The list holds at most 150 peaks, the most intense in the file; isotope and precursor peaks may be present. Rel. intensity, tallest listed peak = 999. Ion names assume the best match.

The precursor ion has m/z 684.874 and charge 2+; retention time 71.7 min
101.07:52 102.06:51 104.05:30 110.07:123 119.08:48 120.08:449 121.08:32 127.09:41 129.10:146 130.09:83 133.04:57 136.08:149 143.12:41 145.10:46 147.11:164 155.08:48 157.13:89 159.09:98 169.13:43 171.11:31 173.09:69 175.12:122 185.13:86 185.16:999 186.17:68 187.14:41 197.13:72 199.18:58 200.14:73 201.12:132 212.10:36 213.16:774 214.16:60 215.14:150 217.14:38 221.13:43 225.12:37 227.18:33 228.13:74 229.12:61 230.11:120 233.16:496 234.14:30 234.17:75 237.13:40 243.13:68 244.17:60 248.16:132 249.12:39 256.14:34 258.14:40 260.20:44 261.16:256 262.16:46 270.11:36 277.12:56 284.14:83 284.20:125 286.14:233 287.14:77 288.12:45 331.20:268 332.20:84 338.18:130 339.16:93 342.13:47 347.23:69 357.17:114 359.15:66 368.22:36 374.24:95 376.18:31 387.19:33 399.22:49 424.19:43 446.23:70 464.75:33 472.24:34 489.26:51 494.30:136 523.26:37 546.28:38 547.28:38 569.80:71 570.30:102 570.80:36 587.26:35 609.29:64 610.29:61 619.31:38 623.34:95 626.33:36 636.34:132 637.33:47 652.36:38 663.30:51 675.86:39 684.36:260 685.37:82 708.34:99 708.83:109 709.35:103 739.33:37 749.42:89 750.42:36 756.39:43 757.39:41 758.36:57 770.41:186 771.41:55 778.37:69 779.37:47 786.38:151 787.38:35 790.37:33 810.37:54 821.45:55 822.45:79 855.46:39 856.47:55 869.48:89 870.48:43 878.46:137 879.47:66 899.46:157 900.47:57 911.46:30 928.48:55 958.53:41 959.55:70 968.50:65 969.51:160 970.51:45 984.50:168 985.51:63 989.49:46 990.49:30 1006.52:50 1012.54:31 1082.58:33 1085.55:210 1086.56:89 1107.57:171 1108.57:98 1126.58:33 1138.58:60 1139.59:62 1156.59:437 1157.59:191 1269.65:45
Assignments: 147.11 y1 +K, 248.16 y2 +T, 347.23 y3 +V, 494.30 y4 +F, 623.34 y5 +E, 770.41 y6 +F, 869.48 y7 +V, 984.50 y8 +D, 1085.55 y9 +T, 1156.59 y10 +A, 213.16 b2 +VL, 284.20 b3 +A, 129.10 y1-H2O, 130.09 y1-NH3, 1138.58 y10-H2O, 569.80 y10-H2O 2+, 626.33 y11-H2O 2+, 185.16 a2, 270.11 int ATD-H2O, 288.12 int ATD, 376.18 int VFE, 387.19 int ATDV, 424.19 int FEF, 523.26 int VFEF, 102.06 Imm-E, 120.08 Imm-F, 121.08 Imm-F M+1, 186.17 a2 M+1, 214.16 b2 M+1, 771.41 y6 M+1, 870.48 y7 M+1, 985.51 y8 M+1, 1086.56 y9 M+1, 1139.59 y10-H2O M+1, 1157.59 y10 M+1
Peptide call: VLATDVFEFVTK
Estimated probability: 0.99
Close rivals: n/a
Modifications: none
Chemical formula: C65H101N13O19
Matched intensity: 38%
Cleavages seen: 10 of 11
Protein: Epoxide hydrolase (PSYICH_LOCUS5560, A0A9P0GB51)
Location: 438-449
Termini: one end was not made by the enzyme

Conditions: The sample under study is from Psylliodes chrysocephalus. Experimental condition: material: whole body, adult females (pool of 4). Protein cleavage by trypsin. The fragmentation method was HCD, and the measurements were made on Q Exactive.